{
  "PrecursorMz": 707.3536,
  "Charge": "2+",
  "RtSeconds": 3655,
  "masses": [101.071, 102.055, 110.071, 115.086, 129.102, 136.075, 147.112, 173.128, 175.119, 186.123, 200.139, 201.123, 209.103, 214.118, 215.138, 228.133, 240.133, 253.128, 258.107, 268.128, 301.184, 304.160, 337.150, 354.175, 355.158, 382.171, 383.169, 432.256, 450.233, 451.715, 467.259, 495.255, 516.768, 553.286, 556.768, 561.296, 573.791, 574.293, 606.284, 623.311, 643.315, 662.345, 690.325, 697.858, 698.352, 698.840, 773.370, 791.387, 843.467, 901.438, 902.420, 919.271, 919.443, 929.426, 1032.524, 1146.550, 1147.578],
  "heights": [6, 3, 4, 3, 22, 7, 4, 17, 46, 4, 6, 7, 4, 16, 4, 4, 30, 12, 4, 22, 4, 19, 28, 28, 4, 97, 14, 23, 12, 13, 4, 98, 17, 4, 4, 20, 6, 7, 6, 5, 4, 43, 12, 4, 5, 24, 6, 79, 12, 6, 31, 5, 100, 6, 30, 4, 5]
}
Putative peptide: [Gln->pyro-Glu]-QGVNLQETEKER
Confidence: confident, 99%
Modifications: cyclisation to pyroglutamate on the N-terminus | Monoisotopic mass: 1412.6896 Da | Explained intensity: 79% | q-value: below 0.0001 | Source protein: E3 ubiquitin-protein ligase UBR1 (UBR1, P19812) | Order not shown by the fragments: Q1-V3
Peaks accounted for: immonium Q at 101.071 | immonium E at 102.055 | y(1) at 175.119 | int. VN-CO at 186.123 | int. NL-CO at 200.139 | int. VN at 214.118 | int. NL at 228.133 | a(3) at 240.133 | int. QE at 258.107 | b(3) at 268.128 | y(2) at 304.160 | a(4) at 354.175 | b(4) at 382.171 | y(3) at 432.256 | y(7)-NH3^2+ at 451.715 | a(5) at 467.259 | b(5) at 495.255 | y(8)^2+ at 516.768 | y(4) at 561.296 | y(9)^2+ at 573.791 | y(9)^2+ M+1 at 574.293 | b(6)-NH3 at 606.284 | b(6) at 623.311 | y(11)-NH3^2+ at 643.315 | y(5) at 662.345 | precursor-NH3^2+ at 698.840 | y(6)-H2O at 773.370 | y(6) at 791.387 | y(7)-H2O at 901.438 | y(7)-NH3 at 902.420 | y(7) at 919.443 | y(8) at 1032.524

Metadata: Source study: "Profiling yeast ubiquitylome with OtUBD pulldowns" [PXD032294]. The sample comes from Saccharomyces cerevisiae. Conditions of this sample: material: whole cell lysate, affinity pulldown eluate; medium: YPD; time: mid-exponential phase. Proteins were digested with trypsin. Acquisition instrument: Q Exactive.